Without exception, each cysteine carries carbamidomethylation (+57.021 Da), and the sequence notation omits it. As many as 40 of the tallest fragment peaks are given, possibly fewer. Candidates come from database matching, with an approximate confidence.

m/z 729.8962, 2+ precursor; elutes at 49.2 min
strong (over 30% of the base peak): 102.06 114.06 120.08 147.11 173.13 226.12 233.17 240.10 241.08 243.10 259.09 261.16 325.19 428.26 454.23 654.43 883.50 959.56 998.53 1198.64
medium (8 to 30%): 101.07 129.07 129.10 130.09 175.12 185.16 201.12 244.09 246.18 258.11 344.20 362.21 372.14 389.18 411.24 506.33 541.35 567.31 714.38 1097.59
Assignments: immonium F (120.08), internal-TV-CO (173.13), y1 (175.12), internal-TV (201.12), a2 (233.17), b2 (261.16), b3-H2O (344.20), b3 (362.21), y4-NH3 (411.24), y4 (428.26), y5 (541.35), y6 (654.43), y8 (883.50), y9 (998.53), y10 (1097.59), y11 (1198.64)
Suggested sequence: IFTVDNDLLPVGR - firm, 99%
From protein: Complement C3 (C3, A0ABI8ASK7) | Location: 149-161 | Protein's organism: Felis catus

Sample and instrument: Material from Felis catus was analysed. The sample: material: brain tissue; health: healthy. Protease: trypsin. Acquisition: HCD on Q Exactive HF.